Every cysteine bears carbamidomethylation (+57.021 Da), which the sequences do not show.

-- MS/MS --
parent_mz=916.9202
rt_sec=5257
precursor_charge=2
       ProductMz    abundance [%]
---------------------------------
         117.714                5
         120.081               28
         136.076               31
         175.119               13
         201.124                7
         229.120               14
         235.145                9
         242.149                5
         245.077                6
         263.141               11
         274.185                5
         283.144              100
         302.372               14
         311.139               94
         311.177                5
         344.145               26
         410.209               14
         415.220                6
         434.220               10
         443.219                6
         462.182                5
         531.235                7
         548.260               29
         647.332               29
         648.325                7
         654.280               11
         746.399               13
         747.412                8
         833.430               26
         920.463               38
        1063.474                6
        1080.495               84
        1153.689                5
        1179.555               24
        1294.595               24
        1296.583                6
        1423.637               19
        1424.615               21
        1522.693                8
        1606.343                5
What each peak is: 120.08 (imm F) | 136.08 (imm Y) | 175.12 (y1) | 201.12 (internal-VE-CO) | 229.12 (internal-VE) | 235.15 (internal-YV-CO) | 245.08 (internal-ED) | 263.14 (internal-YV) | 274.19 (y2) | 283.14 (a2) | 311.14 (b2) | 344.15 (internal-VED) | 410.21 (b3) | 434.22 (y3) | 531.24 (y4-NH3) | 548.26 (y4) | 647.33 (y5) | 654.28 (b5) | 746.40 (y6) | 833.43 (y7) | 920.46 (y8) | 1063.47 (y9-NH3) | 1080.50 (y9) | 1179.56 (y10) | 1294.60 (y11) | 1423.64 (y12) | 1522.69 (y13)
Suggested sequence: FYVEDVCSSVVNCVR
How sure: high
Modifications: only the fixed ones; Elemental formula: C78H121N21O26S2; Calculated mass: 1831.8233 Da; Intensity explained: 88%; Backbone bonds with an ion: 13 of 14; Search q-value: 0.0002; Protein's organism: Saccharomyces cerevisiae; Neutral mass: 1831.826 Da; Residues the ladder does not order: F1-Y2

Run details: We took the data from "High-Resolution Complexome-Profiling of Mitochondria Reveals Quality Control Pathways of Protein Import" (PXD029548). The analysed material came from Saccharomyces cerevisiae. Sample conditions: material: isolated mitochondria; extract: digitonin-solubilised protein complexes, blue native gel slice; fraction: gel slice 113. The proteins were cleaved with trypsin. Data acquired on Orbitrap Exploris 480.